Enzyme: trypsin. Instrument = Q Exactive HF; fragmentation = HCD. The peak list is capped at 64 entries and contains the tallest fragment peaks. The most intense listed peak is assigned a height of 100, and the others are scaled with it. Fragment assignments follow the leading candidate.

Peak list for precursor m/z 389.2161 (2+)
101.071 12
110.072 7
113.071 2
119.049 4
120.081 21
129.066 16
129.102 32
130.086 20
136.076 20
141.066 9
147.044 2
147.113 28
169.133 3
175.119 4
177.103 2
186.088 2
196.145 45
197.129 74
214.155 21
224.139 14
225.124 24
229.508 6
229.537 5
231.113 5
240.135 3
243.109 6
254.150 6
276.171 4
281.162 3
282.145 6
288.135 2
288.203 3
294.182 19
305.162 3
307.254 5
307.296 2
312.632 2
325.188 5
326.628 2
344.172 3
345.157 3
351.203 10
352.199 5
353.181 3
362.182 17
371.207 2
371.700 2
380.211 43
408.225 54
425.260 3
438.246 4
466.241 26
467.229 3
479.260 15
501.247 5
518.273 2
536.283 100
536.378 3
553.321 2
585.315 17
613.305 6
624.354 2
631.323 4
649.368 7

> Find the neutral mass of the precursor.
776.418 Da, obtained as 2 × (m/z − 1.00728).

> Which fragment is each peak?
* 101.07 = a1
* 120.08 = imm. F
* 129.07 = int(GA)
* 129.10 = y1-H2O
* 130.09 = y1-NH3
* 147.11 = y1
* 186.09 = int(GAG)
* 214.16 = a2
* 224.14 = b2-H2O
* 225.12 = b2-NH3
* 240.14 = y5 2+
* 243.11 = int(GAGG)
* 276.17 = y2-H2O
* 281.16 = b3-H2O
* 282.15 = b3-NH3
* 294.18 = y2
* 325.19 = y7 2+
* 351.20 = y3
* 352.20 = b4-H2O
* 353.18 = b4-NH3
* 380.21 = precursor-H2O 2+
* 408.23 = y4
* 466.24 = b6-H2O
* 467.23 = b6-NH3
* 479.26 = y5
* 536.28 = y6
* 613.31 = b7-H2O
* 631.32 = b7
* 649.37 = y7

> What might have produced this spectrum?
1. QLGAGGFK - 99%

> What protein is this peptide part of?
Putative cuticle protein (A0A0K8R8V3), residues 170 to 177.

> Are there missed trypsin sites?
No missed sites.

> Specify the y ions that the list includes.
y1, y2, y3, y4, y5, y6 and y7.